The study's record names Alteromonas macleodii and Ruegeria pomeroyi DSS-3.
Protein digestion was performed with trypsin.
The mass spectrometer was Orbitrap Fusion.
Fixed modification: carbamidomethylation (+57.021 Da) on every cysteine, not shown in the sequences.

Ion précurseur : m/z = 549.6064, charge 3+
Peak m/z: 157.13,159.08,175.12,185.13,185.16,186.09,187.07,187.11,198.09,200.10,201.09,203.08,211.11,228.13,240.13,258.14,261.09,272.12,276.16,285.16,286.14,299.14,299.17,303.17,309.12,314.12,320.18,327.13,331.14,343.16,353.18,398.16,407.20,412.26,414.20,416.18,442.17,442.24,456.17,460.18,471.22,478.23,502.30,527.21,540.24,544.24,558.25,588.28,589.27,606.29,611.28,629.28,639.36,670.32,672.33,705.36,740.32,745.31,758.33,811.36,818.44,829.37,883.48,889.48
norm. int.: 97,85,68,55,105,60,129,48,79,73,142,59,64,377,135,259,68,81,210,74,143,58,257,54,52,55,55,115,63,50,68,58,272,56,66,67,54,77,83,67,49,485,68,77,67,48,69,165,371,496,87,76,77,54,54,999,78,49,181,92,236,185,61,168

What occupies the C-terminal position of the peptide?
K (lysine).

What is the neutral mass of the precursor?
1645.797 Da, which is the difference m/z − 1.00728 multiplied by 3.

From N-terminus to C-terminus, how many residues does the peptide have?
The peptide is 16 residues long.

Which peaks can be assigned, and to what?
276.16	y2
407.20	y3
478.23	y4
606.29	y5
705.36	y6
353.18	y6^2
818.44	y7
889.48	y8
187.07	b2
286.14	b3
414.20	b4
471.22	b5
558.25	b6
629.28	b7
758.33	b8
829.37	b9
588.28	y5-H2O
589.27	y5-NH3
672.33	y13-H2O^2
540.24	b6-H2O
611.28	b7-H2O
740.32	b8-H2O
811.36	b9-H2O
159.08	a2
258.14	a3
157.13	int. AI-CO
185.13	int. AI
186.09	int. QG
200.10	int. QA
201.09	int. AE
203.08	int. AM
228.13	int. VQ
261.09	int. ME
272.12	int. AEA
285.16	int. VQG
299.17	int. VQA
331.14	int. QAM
343.16	int. DVQ
412.26	int. AIVQ

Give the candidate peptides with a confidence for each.
ADVQGSAEAIVQAMEK
Assignment confidence: 0.99

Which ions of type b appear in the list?
b2, b3, b4, b5, b6, b7, b8 and b9.

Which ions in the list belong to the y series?
y2, y3, y4, y5, y6, y7 and y8.

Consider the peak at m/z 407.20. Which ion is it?
For m/z 407.20, the assignment is y3: the last 3 residues (MEK), charge 1+.